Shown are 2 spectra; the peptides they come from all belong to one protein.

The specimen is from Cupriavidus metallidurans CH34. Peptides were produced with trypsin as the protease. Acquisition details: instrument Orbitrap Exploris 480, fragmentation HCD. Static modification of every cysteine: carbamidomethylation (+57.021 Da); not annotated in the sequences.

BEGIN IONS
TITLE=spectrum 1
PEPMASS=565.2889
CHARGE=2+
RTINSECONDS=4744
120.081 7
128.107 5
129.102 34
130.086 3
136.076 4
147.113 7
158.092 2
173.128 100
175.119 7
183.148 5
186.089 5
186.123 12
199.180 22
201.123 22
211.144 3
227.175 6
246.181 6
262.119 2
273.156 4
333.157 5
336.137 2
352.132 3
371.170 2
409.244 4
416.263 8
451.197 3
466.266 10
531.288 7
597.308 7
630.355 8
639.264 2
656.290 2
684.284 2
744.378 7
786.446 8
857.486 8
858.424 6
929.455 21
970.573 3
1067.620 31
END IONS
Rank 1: TVANFMGYVK
Posterior probability: 99%
Identified fragments: {"y1": 147.113, "y2": 246.181, "y3": 409.244, "y4": 466.266, "y5": 597.308, "y6": 744.378, "y7": 858.424, "y8": 929.455, "b2": 201.123, "y1-H2O": 129.102, "y1-NH3": 130.086, "a2": 173.128, "internal-AN-CO": 158.092, "internal-AN": 186.089, "internal-NF": 262.119, "internal-ANF": 333.157, "internal-FMG": 336.137, "internal-MGY": 352.132, "F immonium": 120.081, "Y immonium": 136.076}
Another precursor seems to contribute: LLESGKPIAGVVDLQR, charge 3, m/z 565.66; its peaks: y1 175.119, b2 227.175, y3 416.263, y4 531.288, y5 630.355, y7 786.446, y8 857.486, y9 970.573, y10 1067.620

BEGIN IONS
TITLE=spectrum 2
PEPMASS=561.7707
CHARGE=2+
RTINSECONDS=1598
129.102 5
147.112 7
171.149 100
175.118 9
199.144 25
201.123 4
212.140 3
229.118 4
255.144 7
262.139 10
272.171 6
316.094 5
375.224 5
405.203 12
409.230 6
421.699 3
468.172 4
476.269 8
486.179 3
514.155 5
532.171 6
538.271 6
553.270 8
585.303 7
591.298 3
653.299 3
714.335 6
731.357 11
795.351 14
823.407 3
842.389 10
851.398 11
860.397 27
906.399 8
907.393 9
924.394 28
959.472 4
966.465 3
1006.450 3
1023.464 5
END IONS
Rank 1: VVEGM[Oxidation]DTIDK
Posterior probability: 99%
Identified fragments: {"y1": 147.112, "y2": 262.139, "y3": 375.224, "y4": 476.269, "y5": 591.298, "y7": 795.351, "y8": 924.394, "y9": 1023.464, "b2": 199.144, "y1-H2O": 129.102, "y7-CH4SO": 731.357, "y8-CH4SO": 860.397, "y9-CH4SO": 959.472, "a2": 171.149, "internal-VE-CO": 201.123, "internal-VE": 229.118}

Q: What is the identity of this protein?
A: Peptidyl-prolyl cis-trans isomerase (ppiA, Q1LPF7).

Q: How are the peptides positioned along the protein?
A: TVANFMGYVK (62-71), VVEGMDTIDK (163-172).

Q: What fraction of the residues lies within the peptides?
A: Of the 202 residues in the protein, the peptides cover 20, or 10%.